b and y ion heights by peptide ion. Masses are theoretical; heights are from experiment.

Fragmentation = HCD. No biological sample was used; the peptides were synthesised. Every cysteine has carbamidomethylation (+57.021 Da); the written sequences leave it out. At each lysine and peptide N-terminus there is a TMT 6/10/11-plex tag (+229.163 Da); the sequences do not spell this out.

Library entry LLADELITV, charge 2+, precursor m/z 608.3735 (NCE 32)
884.529|100.0 (b6)
771.445|82.0 (b5)
219.134|60.0 (y2)
997.613|25.0 (b7)
642.402|17.0 (b4)
527.375|6.0 (b3)
456.338|5.0 (b2)
118.086|4.0 (y1)
343.254|4.0 (b1)
332.218|2.0 (y3)

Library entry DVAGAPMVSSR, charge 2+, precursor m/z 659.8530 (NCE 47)
345.197|100.0 (b1)
643.361|60.0 (b5)
572.324|54.0 (b4)
175.119|48.0 (y1)
444.266|24.0 (b2)
515.303|18.0 (b3)
262.151|11.0 (y2)
974.509|11.0 (y10)
349.183|9.0 (y3)
676.345|9.0 (y6)
448.251|5.0 (y4)
740.414|5.0 (b6)
871.455|5.0 (b7)
804.403|4.0 (y8)
875.440|4.0 (y9)
579.292|2.0 (y5)
747.382|2.0 (y7)
290.150|1.0 (y5^2+)

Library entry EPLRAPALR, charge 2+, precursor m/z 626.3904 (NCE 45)
175.119|100.0 (y1)
359.213|59.0 (b1)
447.288|22.0 (y8^2+)
527.330|22.0 (y5)
456.293|21.0 (y4)
569.350|13.0 (b3)
363.229|11.0 (b4^2+)
683.431|11.0 (y6)
725.451|7.0 (b4)
893.568|7.0 (y8)
964.578|7.0 (b7)
288.203|5.0 (y2)
342.219|5.0 (y6^2+)
482.793|3.0 (b7^2+)

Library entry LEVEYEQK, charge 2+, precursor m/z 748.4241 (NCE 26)
376.276|100.0 (y1)
472.297|73.0 (b2)
700.408|68.0 (b4)
796.440|64.0 (y4)
504.334|60.0 (y2)
1120.572|50.0 (b7)
1153.594|50.0 (y7)
343.254|48.0 (b1)
992.514|43.0 (b6)
925.483|42.0 (y5)
1024.551|37.0 (y6)
571.365|31.0 (b3)
633.377|26.0 (y3)
863.471|18.0 (b5)